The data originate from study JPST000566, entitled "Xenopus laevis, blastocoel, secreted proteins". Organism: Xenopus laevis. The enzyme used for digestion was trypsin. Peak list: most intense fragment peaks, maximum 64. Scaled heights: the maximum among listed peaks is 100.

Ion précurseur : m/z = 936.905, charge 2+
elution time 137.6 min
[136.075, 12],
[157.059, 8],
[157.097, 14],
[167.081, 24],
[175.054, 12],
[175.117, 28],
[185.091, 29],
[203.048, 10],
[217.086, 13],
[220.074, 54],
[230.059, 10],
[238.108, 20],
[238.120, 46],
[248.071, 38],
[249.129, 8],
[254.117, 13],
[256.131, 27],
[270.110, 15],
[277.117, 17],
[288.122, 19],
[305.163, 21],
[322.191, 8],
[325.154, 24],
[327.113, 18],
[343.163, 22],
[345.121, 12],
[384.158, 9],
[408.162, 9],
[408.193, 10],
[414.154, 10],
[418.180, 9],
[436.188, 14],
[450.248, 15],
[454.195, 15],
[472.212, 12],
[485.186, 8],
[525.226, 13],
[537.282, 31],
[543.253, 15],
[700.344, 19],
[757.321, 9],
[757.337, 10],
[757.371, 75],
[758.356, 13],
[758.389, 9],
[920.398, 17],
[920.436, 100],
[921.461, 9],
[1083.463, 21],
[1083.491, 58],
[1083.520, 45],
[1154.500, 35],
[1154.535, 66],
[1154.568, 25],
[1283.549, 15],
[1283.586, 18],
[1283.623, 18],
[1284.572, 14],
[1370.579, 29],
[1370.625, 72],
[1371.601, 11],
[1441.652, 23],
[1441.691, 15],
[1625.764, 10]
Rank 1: C(+57.02)SPSASEAYYGYSGAFR
Conf.: 99%
Other candidates: none
Modifications: carbamidomethylation on C1; Elemental formula: C82H113N21O28S; Calculated mass: 1871.7785 Da; Cleavages seen: 14 of 16; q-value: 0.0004; Neutral mass: 1871.795 Da; Stretches of unproven order: C1-S2, G14-A15
Marked peaks: Y immonium = 136.075, internal-SP-28 = 157.097, internal-SP-18 = 167.081, y1 = 175.117, internal-SP = 185.091, internal-SE = 217.086, a2 = 220.074, b2-18 = 230.059, internal-PSA-18 = 238.120, b2 = 248.071, internal-PSA = 256.131, internal-ASE-18 = 270.110, internal-ASE = 288.122, y2-17 = 305.163, y2 = 322.191, b3-18 = 327.113, internal-SPSA = 343.163, b3 = 345.121, internal-YYG = 384.158, b4-18 = 414.154, y4 = 450.248, internal-PSASE = 472.212, b5-18 = 485.186, y5 = 537.282, y6 = 700.344, y7 = 757.371, y8 = 920.436, y9 = 1083.491, y10 = 1154.535, y11 = 1283.586, y11 isotope = 1284.572, y12 = 1370.579, y12 isotope = 1371.601, y13 = 1441.652, y15 = 1625.764